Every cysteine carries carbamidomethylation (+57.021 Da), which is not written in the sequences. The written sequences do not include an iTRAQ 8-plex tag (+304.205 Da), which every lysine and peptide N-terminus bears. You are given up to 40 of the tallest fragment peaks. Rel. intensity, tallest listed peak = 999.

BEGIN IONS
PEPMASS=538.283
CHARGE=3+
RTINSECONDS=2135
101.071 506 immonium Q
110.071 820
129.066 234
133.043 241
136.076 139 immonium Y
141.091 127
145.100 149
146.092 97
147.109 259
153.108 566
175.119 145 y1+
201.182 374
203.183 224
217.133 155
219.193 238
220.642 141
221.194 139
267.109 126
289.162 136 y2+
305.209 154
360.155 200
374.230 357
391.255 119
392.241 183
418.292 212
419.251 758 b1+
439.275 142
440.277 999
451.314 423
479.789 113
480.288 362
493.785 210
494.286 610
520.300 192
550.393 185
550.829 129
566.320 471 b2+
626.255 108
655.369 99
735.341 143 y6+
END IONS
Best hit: NFIAQGPYENR (99%)
PTMs: only the fixed ones; Elemental formula: C65[13C]7H109N20[15N]O21; Bond coverage: 5 of 10; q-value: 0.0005; Precursor neutral mass: 1611.827 Da

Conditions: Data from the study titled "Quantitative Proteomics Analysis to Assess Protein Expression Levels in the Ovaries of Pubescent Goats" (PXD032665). The sample was taken from Capra hircus. Sample conditions: strain: Anhui white goat; material: ovary; itraq mix: prepubertal and pubertal ovaries. The proteins underwent trypsin digestion. Acquired on Q Exactive HF.